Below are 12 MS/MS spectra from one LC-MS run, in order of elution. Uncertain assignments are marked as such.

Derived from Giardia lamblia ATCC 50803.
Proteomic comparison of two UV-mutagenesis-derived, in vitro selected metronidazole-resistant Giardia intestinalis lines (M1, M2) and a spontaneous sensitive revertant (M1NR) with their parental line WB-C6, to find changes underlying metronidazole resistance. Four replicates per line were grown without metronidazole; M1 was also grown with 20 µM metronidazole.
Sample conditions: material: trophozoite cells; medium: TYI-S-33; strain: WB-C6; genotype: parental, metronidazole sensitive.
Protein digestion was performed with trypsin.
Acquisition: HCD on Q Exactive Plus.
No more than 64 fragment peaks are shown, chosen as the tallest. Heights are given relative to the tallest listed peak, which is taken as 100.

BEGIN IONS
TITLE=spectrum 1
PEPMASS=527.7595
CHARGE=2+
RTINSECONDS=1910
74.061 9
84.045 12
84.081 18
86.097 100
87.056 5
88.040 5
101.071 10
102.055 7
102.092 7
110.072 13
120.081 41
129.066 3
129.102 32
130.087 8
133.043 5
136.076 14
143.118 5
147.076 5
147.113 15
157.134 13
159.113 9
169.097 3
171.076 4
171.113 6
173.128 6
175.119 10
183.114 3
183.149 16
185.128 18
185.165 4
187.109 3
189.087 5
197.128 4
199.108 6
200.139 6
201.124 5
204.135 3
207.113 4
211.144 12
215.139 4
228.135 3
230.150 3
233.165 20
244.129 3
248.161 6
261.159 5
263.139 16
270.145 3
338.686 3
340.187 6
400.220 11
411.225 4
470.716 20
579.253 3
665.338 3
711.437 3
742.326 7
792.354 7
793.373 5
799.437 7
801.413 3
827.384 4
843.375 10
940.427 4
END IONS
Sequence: LPTYDSETK selected as M+1
Confidence: 99%
Peak identities: 86.097 imm. L/I | 129.102 y(1)-H2O | 470.716 y(8)++ | 84.081 imm. K-NH3 | 183.149 a(2) | 147.113 y(1) | 136.076 imm. Y | 211.144 b(2) | 84.045 imm. E-H2O | 843.375 y(7) | 74.061 imm. T | 130.087 y(1)-NH3 | 102.055 imm. E | 742.326 y(6) | 248.161 y(2) | 88.040 imm. D | 940.427 y(8) | 230.150 y(2)-H2O

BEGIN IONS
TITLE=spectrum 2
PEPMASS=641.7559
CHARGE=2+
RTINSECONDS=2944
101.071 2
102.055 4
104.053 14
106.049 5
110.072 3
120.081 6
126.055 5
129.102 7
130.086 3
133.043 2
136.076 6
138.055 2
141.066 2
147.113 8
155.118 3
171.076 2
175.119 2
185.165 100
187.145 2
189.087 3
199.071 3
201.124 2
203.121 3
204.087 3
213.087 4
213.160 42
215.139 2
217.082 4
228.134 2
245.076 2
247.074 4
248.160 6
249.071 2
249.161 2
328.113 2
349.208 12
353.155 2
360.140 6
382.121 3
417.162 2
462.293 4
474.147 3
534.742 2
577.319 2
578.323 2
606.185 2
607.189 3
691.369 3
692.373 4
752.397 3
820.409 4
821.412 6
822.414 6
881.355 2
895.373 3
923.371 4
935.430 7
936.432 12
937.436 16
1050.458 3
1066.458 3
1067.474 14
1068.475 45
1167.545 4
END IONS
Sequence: unknown

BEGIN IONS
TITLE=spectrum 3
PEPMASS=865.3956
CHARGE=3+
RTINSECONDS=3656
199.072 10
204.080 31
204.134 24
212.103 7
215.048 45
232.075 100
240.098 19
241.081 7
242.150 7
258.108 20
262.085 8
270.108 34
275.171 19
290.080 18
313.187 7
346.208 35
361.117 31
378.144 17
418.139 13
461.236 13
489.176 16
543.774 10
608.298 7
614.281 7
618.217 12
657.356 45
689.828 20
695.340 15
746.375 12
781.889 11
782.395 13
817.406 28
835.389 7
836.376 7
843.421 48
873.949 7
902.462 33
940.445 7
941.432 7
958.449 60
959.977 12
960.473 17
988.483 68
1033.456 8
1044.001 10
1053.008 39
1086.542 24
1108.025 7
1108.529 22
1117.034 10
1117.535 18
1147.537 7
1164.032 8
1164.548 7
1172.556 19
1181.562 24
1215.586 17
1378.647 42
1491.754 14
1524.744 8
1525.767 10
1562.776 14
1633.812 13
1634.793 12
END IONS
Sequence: AC[Carbamidomethyl]EQEGDGIAAIYEKN[Deamidated]GEPVDAAGK selected as M+1
Confidence: 90%
Peak identities: 232.075 b(2) | 988.483 y(20)++ | 958.449 y(10) | 843.421 y(9) | 657.356 y(7) | 1378.647 y(13) | 1053.008 y(21)++ | 346.208 y(4) | 902.462 y(18)++ | 361.117 b(3) | 204.080 a(2) | 817.406 y(16)++ | 204.134 y(2) | 1181.562 y(23)++ | 1086.542 y(11) | 1108.529 y(22)-NH3++ | 258.108 EQ internal | 689.828 y(13)++ | 275.171 y(3) | 240.098 EQ-H2O internal | 1172.556 y(23)-H2O++ | 1117.535 y(22)++ isotope | 290.080 C[Carbamidomethyl]E internal | 1215.586 y(12) | 960.473 y(19)++ isotope | 489.176 b(4) | 1562.776 y(15) | 461.236 y(5) | 418.139 C[Carbamidomethyl]EQ internal | 1633.812 y(16) | 782.395 y(15)++ isotope | 618.217 b(5) | 959.977 y(19)++ | 746.375 y(14)++ | 781.889 y(15)++ | 1117.034 y(22)++ | 1044.001 y(21)-H2O++ | 543.774 y(11)++ | 262.085 C[Carbamidomethyl]E-CO internal | 1108.025 y(22)-H2O++ | 242.150 GIA internal | 873.949 y(17)++ | 608.298 y(12)++ | 940.445 y(10)-H2O | 313.187 GIAA internal

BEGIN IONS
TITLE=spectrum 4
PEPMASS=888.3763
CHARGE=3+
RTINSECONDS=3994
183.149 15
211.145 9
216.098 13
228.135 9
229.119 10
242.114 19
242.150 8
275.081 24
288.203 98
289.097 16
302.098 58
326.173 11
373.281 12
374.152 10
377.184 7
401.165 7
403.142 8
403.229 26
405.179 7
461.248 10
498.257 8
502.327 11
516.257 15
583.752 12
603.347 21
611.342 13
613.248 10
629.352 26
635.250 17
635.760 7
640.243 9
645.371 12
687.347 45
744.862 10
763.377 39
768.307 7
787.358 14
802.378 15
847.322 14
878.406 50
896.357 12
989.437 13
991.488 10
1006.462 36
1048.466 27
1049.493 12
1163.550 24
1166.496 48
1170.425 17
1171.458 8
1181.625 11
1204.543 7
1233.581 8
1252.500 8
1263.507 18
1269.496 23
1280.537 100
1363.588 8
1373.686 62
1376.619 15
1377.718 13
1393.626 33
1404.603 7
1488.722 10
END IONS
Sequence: ATSYGC[Carbamidomethyl]QQC[Carbamidomethyl]NVINC[Carbamidomethyl]QDC[Carbamidomethyl]SLDLR selected as M+1
Confidence: 99%
Peak identities: 1280.537 y(10) | 288.203 y(2) | 878.406 y(7) | 1166.496 y(9) | 763.377 y(6) | 1006.462 y(8) | 1393.626 y(11) | 403.229 y(3) | 275.081 C[Carbamidomethyl]N internal | 1269.496 b(11) | 603.347 y(5) | 242.114 b(3)-H2O | 1263.507 y(10)-NH3 | 1170.425 b(10) | 289.097 C[Carbamidomethyl]Q internal | 989.437 y(8)-NH3 | 896.357 b(8) | 583.752 y(9)++ | 374.152 C[Carbamidomethyl]NV internal | 229.119 LD internal | 640.243 b(6) | 228.135 IN internal | 403.142 QC[Carbamidomethyl]N internal | 768.307 b(7) | 405.179 b(4)-H2O

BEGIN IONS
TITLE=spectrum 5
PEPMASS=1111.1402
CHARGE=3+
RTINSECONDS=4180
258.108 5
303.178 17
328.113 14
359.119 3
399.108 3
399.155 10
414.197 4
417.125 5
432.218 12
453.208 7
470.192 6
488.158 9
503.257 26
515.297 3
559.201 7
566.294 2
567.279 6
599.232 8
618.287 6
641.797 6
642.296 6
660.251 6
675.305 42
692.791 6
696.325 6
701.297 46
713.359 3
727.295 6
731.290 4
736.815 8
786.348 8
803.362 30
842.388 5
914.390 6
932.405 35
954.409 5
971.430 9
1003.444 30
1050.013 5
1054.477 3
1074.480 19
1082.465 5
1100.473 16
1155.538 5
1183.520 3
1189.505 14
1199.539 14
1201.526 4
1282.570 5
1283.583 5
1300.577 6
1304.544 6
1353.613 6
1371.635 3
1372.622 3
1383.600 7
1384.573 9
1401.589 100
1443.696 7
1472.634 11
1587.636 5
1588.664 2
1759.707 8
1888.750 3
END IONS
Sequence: EVANGLEEEEVTAAEGDDAPDDAAEQGDAEQR selected as M+1
Confidence: 99%
Peak identities: 1401.589 y(13) | 701.297 y(13)++ | 675.305 y(6) | 932.405 y(8) | 803.362 y(7) | 1003.444 y(9) | 503.257 y(4) | 1074.480 y(10) | 303.178 y(2) | 1100.473 b(10) | 328.113 PDD internal | 1199.539 b(11) | 1189.505 y(11) | 432.218 y(3) | 1472.634 y(14) | 1384.573 y(13)-NH3 | 971.430 b(9) | 1759.707 y(17) | 786.348 y(7)-NH3 | 736.815 y(14)++ | 599.232 PDDAAE internal | 453.208 b(5)-H2O | 567.279 b(6)-NH3 | 914.390 y(8)-H2O | 696.325 b(7)-NH3 | 618.287 y(5) | 1304.544 y(12) | 692.791 y(13)-NH3++ | 1353.613 b(13)-H2O | 1300.577 b(12) | 1283.583 b(12)-H2O isotope | 842.388 b(8) | 417.125 EGDD internal | 954.409 b(9)-NH3 | 1082.465 b(10)-H2O | 258.108 EQ internal | 1587.636 y(15) | 1282.570 b(12)-H2O | 414.197 b(4) | 1888.750 y(18) | 1371.635 b(13) | 359.119 GDDA internal | 566.294 b(6)-H2O

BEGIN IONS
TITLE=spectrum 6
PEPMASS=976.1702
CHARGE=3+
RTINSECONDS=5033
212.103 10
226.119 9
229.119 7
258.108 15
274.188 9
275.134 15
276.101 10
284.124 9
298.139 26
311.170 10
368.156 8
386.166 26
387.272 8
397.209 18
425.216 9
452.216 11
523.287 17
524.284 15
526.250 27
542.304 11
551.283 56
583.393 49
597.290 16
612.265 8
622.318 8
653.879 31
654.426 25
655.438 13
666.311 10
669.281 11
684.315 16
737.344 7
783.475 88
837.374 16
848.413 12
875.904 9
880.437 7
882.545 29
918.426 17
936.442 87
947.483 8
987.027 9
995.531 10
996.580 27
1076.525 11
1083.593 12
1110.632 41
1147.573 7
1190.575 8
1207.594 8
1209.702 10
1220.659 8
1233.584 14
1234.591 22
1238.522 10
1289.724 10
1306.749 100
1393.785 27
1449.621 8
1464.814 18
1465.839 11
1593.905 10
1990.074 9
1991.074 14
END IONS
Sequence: ADAQPEGPAVPAEVEASPVNNVEAPVLVR selected as M+1
Confidence: 99%
Peak identities: 1306.749 y(12) | 783.475 y(7) | 936.442 b(10) | 551.283 PEGPAV internal | 583.393 y(5) | 1110.632 y(10) | 653.879 y(12)++ | 882.545 y(8) | 526.250 PAEVE internal | 996.580 y(9) | 1393.785 y(13) | 386.166 b(4) | 298.139 PAE internal | 654.426 y(6) | 1234.591 b(13) isotope | 397.209 VPAE internal | 1464.814 y(14) | 918.426 b(10)-H2O | 597.290 PAEVEA internal | 837.374 b(9) | 524.284 PVNNV internal | 258.108 b(3) | 1991.074 y(19) isotope | 1233.584 b(13) | 669.281 b(7) | 452.216 PEGPA internal | 1209.702 y(11) | 311.170 PVN internal | 995.531 y(19)++ | 1289.724 y(12)-NH3 | 1990.074 y(19) | 226.119 QP internal | 284.124 PEG internal | 274.188 y(2) | 425.216 PVNN internal | 987.027 y(19)-NH3++ | 612.265 b(6) | 387.272 y(3) | 368.156 b(4)-H2O | 229.119 EV internal

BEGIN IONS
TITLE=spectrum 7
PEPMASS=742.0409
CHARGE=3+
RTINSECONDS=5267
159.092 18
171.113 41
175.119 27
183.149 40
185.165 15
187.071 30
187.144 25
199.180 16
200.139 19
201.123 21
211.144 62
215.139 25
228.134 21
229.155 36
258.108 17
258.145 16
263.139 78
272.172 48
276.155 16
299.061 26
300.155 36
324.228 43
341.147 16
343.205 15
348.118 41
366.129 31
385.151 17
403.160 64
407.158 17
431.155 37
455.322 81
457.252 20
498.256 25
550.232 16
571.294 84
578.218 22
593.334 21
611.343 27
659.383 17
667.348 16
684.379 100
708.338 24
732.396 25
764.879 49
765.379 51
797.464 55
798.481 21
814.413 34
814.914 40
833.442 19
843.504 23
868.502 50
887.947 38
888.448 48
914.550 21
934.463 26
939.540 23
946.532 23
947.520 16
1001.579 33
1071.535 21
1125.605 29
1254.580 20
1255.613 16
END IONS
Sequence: VAELSSNSYFGEAALLNNAPR selected as M+1
Confidence: 99%
Peak identities: 684.379 y(6) | 571.294 y(5) | 797.464 y(7) | 868.502 y(8) | 272.172 y(2) | 171.113 b(2) | 300.155 b(3) | 1125.605 y(11) | 175.119 y(1) | 939.540 y(9) | 457.252 y(4) | 258.108 GEA internal | 667.348 y(6)-NH3 | 343.205 y(3)

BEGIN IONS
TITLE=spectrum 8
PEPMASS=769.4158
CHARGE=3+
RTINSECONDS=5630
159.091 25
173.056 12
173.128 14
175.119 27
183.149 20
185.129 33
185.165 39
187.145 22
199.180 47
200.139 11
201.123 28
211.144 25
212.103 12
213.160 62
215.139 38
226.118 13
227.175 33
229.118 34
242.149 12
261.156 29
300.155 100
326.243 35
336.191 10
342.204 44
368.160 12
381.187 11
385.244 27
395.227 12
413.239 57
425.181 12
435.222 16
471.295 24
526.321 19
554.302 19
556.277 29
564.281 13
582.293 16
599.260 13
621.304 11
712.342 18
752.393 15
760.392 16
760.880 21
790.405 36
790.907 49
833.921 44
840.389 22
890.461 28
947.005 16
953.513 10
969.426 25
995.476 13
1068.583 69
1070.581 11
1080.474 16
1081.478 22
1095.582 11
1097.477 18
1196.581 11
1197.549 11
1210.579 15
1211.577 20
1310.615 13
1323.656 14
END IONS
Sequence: AIDLLISPNYHPWISNPINK selected as M+1
Confidence: 90%
Peak identities: 300.155 b(3) | 1068.583 y(9) | 413.239 b(4) | 790.907 y(13)++ isotope | 833.921 y(14)++ | 342.204 IDL internal | 790.405 y(13)++ | 185.129 b(2) | 261.156 y(2) | 890.461 y(15)++ | 385.244 a(4) | 159.091 imm. W | 471.295 y(4) | 526.321 b(5) | 947.005 y(16)++ | 395.227 b(4)-H2O | 953.513 y(8)-H2O

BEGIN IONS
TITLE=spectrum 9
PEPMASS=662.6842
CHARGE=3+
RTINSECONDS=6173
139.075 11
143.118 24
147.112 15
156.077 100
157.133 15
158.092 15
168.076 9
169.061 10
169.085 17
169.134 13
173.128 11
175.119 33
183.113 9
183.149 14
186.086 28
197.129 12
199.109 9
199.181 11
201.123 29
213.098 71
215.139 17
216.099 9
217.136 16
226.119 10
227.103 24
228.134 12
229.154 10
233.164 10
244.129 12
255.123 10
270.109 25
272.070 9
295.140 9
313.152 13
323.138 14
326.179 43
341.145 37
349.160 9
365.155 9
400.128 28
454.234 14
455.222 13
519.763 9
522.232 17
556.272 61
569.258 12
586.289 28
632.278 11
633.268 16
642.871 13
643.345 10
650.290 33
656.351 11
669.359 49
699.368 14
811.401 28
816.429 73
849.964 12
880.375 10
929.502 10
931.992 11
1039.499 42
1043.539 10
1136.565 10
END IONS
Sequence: QGTALDDKLNIFLTELGH selected as M+1
Confidence: 99%
Peak identities: 156.077 y(1) | 816.429 y(7) | 213.098 y(2) | 556.272 y(5) | 669.359 y(6) | 326.179 y(3) | 1039.499 b(10)-NH3 | 341.145 b(4)-NH3 | 811.401 b(8)-H2O | 186.086 b(2) | 586.289 b(6) | 270.109 b(3)-NH3 | 215.139 LT internal | 158.092 a(2) | 454.234 b(5)-NH3 | 455.222 y(4) | 642.871 y(11)++ | 849.964 y(15)++ | 244.129 DK internal | 228.134 LN internal | 569.258 b(6)-NH3 | 197.129 LT-H2O internal | 656.351 precursor-H2O+++ | 929.502 y(8) | 169.061 b(2)-NH3 | 1043.539 y(9) | 168.076 b(2)-H2O | 519.763 b(10)-H2O++

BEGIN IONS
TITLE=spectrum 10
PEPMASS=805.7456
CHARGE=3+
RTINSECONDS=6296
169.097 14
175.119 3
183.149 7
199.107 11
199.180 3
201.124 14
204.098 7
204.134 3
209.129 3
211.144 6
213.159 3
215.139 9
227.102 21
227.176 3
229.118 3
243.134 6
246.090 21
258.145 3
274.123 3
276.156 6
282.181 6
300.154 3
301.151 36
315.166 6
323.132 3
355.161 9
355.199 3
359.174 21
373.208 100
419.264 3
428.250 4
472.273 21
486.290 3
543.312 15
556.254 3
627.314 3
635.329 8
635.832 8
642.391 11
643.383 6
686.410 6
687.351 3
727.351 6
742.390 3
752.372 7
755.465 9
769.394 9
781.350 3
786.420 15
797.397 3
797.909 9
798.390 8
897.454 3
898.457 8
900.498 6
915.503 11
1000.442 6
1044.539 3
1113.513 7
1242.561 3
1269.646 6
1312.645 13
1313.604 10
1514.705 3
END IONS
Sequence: MNLLSQVIEDPEQC[Carbamidomethyl]LVAVPEK selected as M+3
Confidence: 98%
Peak identities: 373.208 y(3) | 246.090 b(2) | 472.273 y(4) | 359.174 b(3) | 227.102 PE internal | 543.312 y(5) | 786.420 b(7) | 201.124 LS internal | 915.503 y(8) | 199.107 PE-CO internal | 642.391 y(6) | 355.161 PEQ internal | 755.465 y(7) | 215.139 IE-CO internal | 769.394 b(7)-NH3 | 635.832 y(11)++ isotope | 898.457 y(8)-NH3 | 635.329 y(11)++ | 315.166 SQV internal | 1269.646 y(11) | 243.134 IE internal | 276.156 y(2) | 428.250 NLLS internal | 258.145 y(2)-H2O | 687.351 b(6) | 213.159 VI internal | 355.199 y(3)-H2O | 274.123 C[Carbamidomethyl]L internal | 227.176 LL internal | 199.180 LL-CO internal

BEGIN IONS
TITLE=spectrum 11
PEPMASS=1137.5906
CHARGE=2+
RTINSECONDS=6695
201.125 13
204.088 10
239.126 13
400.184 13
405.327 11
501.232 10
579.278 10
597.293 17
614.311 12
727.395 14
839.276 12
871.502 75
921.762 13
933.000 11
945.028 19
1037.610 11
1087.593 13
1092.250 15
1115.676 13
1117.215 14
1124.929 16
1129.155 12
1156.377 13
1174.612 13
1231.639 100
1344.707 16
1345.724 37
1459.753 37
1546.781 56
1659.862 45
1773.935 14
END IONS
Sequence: VANDTLLSDIGSSEPWSQLIK selected as M+1
Confidence: 99%
Peak identities: 1231.639 y(11) | 871.502 y(7) | 1546.781 y(14) | 1659.862 y(15) | 1459.753 y(13) | 597.293 b(6)-NH3 | 1344.707 y(12) | 727.395 b(7) | 400.184 b(4) | 1087.593 y(9) | 201.125 LS internal | 1174.612 y(10) | 614.311 b(6) | 501.232 b(5)

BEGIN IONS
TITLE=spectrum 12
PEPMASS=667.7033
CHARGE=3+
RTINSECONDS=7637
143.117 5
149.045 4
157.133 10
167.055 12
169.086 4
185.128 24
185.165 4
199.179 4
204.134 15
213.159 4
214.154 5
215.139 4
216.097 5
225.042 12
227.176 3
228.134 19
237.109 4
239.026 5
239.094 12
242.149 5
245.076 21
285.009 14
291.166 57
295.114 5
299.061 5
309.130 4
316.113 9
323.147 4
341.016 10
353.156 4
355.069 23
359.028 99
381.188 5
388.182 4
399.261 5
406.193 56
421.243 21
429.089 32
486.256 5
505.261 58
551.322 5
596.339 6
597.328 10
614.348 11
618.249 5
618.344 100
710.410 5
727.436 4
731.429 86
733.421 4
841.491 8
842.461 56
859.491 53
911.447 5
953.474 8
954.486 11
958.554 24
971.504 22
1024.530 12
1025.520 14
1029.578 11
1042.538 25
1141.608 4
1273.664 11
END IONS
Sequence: LALTNTLDEAVQILVDSGK selected as M+1
Confidence: 99%
Peak identities: 618.344 y(6) | 731.429 y(7) | 505.261 y(5) | 291.166 y(3) | 406.193 y(4) | 842.461 b(8) | 859.491 y(8) | 1042.538 b(10) | 185.128 b(2) | 958.554 y(9) | 971.504 b(9) | 421.243 y(8)-H2O++ | 245.076 DE internal | 228.134 VQ internal | 204.134 y(2) | 1025.520 b(10)-NH3 | 1024.530 b(10)-H2O | 614.348 b(6) | 1273.664 y(12) | 157.133 a(2) | 597.328 b(6)-NH3 | 316.113 DEA internal | 596.339 b(6)-H2O | 710.410 b(7)-NH3 | 399.261 b(4) | 242.149 QI internal | 214.154 QI-CO internal | 216.097 TN internal | 213.159 LV internal | 215.139 LT internal | 727.436 b(7) | 199.179 IL-CO internal | 185.165 LV-CO internal | 1141.608 b(11) | 388.182 y(4)-H2O | 227.176 IL internal